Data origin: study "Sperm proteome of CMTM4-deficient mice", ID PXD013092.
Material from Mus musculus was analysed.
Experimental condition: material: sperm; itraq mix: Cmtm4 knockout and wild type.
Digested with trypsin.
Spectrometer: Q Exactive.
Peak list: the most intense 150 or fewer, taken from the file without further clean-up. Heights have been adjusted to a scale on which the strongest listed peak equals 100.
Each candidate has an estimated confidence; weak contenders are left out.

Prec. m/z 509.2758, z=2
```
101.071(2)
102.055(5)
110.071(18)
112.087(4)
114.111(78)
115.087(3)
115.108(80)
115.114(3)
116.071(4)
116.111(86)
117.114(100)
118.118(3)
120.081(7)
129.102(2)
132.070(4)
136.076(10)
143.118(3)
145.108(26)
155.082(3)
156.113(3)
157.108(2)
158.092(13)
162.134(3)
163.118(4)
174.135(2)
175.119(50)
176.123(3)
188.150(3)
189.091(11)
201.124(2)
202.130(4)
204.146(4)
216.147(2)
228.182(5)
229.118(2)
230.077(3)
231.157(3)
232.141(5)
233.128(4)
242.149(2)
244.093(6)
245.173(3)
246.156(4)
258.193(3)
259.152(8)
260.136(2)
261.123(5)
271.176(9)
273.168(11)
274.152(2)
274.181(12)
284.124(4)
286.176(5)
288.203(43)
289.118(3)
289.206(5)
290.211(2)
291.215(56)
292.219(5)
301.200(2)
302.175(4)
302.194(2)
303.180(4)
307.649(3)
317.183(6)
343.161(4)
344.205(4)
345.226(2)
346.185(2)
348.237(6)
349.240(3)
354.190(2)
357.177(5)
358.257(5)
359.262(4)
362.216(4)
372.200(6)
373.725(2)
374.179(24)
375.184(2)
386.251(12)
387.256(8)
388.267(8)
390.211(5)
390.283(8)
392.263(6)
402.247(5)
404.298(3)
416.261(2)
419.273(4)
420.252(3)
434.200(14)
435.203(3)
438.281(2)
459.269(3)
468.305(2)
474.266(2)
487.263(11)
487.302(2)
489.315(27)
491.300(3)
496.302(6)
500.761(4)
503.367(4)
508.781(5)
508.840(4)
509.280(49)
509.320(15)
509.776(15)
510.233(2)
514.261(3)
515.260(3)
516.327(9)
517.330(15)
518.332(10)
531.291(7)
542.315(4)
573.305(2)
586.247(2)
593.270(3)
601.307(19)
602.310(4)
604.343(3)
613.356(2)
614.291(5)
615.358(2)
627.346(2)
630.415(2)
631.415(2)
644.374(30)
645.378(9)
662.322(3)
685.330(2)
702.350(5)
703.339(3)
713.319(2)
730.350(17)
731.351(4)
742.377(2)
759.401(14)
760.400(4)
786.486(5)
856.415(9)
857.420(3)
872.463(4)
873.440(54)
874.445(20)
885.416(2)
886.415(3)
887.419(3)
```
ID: (+144.10)-NDLNELR
Confidence in the match: 99%
Alternatives: none close
PTMs: an iTRAQ 4-plex tag on the N-terminus
Theoretical neutral mass: 1016.5373 Da
Precursor mass error: -0.2 ppm
Explained intensity: 54%
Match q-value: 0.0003
Protein match: Unconventional myosin-Vb (Myo5b, P21271)
Position in protein: 1210-1216
Organism: Mus musculus
Precursor neutral mass: 1016.537 Da
What each peak is:
E immonium	102.06
R-NH3 immonium	112.09
reporter ion	114.11
reporter ion	115.11
reporter ion	115.11
reporter ion	116.11
reporter ion	117.11
reporter ion isotope	118.12
whole tag	145.11
y1-H2O	157.11
y1-NH3	158.09
y1	175.12
y1 isotope	176.12
a1	231.16
b1	259.15
y2-NH3	271.18
y2	288.20
y2 isotope	289.21
y2 2nd isotope	290.21
internal DLN	343.16
a2	346.19
internal LNE	357.18
b2	374.18
b2 isotope	375.18
a3	459.27
b3	487.26
precursor-NH3++	500.76
precursor++	509.28
y4-NH3	514.26
y4	531.29
b4	601.31
b4 isotope	602.31
y5-NH3	627.35
y5	644.37
y5 isotope	645.38
a5	702.35
b5-NH3	713.32
b5	730.35
b5 isotope	731.35
y6-NH3	742.38
y6	759.40
y6 isotope	760.40